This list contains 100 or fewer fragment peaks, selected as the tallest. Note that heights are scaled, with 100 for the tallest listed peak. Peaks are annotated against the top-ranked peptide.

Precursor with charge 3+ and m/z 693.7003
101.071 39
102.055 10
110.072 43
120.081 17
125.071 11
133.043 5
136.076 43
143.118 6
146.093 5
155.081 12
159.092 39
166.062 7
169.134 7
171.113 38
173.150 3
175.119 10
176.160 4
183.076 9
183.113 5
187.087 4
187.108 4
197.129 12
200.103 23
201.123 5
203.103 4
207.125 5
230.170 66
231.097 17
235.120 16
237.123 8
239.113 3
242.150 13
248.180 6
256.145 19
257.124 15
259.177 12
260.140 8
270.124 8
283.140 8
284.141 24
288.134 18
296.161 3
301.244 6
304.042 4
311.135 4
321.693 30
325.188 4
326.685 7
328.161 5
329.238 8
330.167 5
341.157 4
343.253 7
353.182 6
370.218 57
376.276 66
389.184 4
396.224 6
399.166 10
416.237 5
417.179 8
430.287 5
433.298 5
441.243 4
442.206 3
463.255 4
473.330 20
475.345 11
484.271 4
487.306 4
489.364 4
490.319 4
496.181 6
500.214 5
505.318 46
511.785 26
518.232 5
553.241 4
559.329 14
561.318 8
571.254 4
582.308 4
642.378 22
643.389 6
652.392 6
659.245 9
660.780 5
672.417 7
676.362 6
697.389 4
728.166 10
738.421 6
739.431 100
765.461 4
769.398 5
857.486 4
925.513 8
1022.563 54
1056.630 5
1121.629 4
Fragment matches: {"imm. Q": 101.071, "imm. E": 102.055, "imm. H": 110.072, "a2": 143.118, "imm. W": 159.092, "internal-VP-CO": 169.134, "b2": 171.113, "internal-VP": 197.129, "internal-AQ": 200.103, "internal-TE-CO": 203.103, "internal-PH-CO": 207.125, "tag ion": 230.170, "internal-TE": 231.097, "internal-PH": 235.120, "b3": 242.150, "internal-PW-CO": 256.145, "internal-GAQ": 257.124, "internal-TW-CO": 260.140, "internal-TW-H2O": 270.124, "internal-PW": 284.141, "internal-TW": 288.134, "y3²⁺": 321.693, "internal-GAQA": 328.161, "internal-TEV": 330.167, "b4-NH3": 353.182, "y4²⁺": 370.218, "y1": 376.276, "internal-TWT": 389.184, "internal-WTE-H2O": 399.166, "internal-WTE": 417.179, "b5": 441.243, "y5²⁺": 463.255, "y2-H2O": 487.306, "y2": 505.318, "y6²⁺": 511.785, "y7²⁺": 561.318, "y3": 642.378, "y9²⁺": 676.362, "y4": 739.431, "y10²⁺": 769.398, "y5": 925.513, "y6": 1022.563, "y7": 1121.629}
Call: LGAQATWTEVPWPHEK(+229.16)
Chance of being right: 0.99
Precursor mass error: +0.1 ppm; Explained intensity: 69%; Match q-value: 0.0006; Source protein: Hemopexin (HPX, A0A8C0T7L3); Protein positions: 383-398; Protein's organism: Canis lupus; Measured neutral mass: 2078.079 Da; Order taken from the database: L1-G2, Q4-A5, T8-E9

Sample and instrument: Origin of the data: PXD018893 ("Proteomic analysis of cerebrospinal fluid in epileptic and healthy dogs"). The sample is from Canis lupus familiaris. Experimental condition: material: cerebrospinal fluid. Digestion was done with trypsin. Note that the instrument was Q Exactive Plus.